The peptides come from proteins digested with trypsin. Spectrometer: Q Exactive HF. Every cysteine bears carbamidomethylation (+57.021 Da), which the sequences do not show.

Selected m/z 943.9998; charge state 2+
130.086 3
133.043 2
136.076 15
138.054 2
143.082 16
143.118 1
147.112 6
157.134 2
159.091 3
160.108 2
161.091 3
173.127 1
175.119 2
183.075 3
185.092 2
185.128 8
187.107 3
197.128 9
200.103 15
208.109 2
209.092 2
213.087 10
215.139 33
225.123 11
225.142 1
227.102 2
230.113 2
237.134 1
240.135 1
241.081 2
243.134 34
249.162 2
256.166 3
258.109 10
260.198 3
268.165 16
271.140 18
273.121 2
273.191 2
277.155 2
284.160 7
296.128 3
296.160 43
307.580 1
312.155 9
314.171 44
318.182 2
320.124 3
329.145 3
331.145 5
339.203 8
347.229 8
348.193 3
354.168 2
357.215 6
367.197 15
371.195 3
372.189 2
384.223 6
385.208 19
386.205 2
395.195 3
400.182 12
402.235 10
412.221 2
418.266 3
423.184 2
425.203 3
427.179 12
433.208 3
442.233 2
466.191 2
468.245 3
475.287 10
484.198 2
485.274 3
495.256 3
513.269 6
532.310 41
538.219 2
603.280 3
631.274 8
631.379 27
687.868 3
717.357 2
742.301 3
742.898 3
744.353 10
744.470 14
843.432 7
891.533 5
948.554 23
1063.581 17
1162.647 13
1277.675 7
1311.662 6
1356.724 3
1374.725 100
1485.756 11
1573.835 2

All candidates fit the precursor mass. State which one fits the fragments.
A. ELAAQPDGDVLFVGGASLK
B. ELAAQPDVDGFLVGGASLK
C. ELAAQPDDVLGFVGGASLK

The peptide is ELAAQPDVDGFLVGGASLK (B).

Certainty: 99%
Fragment assignments:
1374.725,y(14)
314.171,b(3)
296.160,b(3)-H2O
532.310,y(6)
243.134,b(2)
215.139,a(2)
631.379,y(7)
948.554,y(10)
385.208,b(4)
271.140,AAQ internal
1063.581,y(11)
143.082,AA internal
200.103,AQ internal
367.197,b(4)-H2O
744.470,y(8)
1162.647,y(12)
1485.756,y(15)-NH3
225.123,b(2)-H2O
475.287,y(5)
213.087,PD internal
312.155,PDV internal
347.229,y(3)
631.274,PDVDGF internal
185.128,LA internal
1277.675,y(13)
513.269,b(5)
147.112,y(1)
384.223,LAAQ internal
357.215,a(4)
891.533,y(9)
320.124,DGF internal
687.868,y(14)^2
1356.724,y(14)-H2O
418.266,y(4)
130.086,y(1)-NH3
260.198,y(2)
485.274,a(5)
742.898,y(15)-H2O^2
256.166,LAA internal
433.208,DGFL internal
495.256,b(5)-H2O
1573.835,y(16)
318.182,GFL internal
157.134,LA-CO internal
185.092,PD-CO internal
273.121,GGAS internal